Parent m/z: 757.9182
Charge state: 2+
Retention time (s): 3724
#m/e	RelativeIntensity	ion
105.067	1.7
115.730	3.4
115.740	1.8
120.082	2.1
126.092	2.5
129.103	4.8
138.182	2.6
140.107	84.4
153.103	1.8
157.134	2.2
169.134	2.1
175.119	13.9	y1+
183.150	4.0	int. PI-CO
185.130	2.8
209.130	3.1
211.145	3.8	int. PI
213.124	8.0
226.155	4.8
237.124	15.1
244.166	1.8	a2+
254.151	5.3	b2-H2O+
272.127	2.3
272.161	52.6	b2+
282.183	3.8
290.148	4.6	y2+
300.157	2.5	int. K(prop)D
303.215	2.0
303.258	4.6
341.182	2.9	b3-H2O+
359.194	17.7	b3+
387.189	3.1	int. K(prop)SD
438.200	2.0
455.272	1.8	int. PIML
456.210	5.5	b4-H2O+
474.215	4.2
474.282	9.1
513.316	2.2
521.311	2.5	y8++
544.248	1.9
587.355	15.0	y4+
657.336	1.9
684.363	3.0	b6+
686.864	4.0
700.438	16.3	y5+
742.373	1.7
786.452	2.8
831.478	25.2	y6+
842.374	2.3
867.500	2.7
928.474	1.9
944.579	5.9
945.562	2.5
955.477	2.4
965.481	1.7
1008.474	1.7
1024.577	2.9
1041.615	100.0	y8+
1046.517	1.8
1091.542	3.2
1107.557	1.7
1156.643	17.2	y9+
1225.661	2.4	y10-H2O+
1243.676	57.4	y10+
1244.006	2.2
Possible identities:
#1 SK(prop)SDPIMLLK(prop)DR: 90%
Intensity explained: 62%
Cleavages seen: 8 of 11
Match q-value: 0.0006
From protein: Pyruvate dehydrogenase E1 component subunit alpha, somatic form, mitochondrial (PDHA1, P08559)
Species: Homo sapiens
Neutral mass: 1513.822 Da

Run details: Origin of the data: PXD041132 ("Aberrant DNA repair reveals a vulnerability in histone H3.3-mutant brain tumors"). The sample was taken from Homo sapiens. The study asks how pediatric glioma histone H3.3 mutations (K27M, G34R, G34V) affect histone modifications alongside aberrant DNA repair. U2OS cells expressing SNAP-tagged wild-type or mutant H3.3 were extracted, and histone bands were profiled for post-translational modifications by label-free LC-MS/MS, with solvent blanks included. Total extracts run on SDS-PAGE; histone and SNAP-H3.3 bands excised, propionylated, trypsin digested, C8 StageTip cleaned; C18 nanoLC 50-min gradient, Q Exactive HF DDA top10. The sample: strain: U2OS; material: cells (histone gel bands from total extract). Digest: trypsin. Instrument: Q Exactive HF (fragmentation by HCD).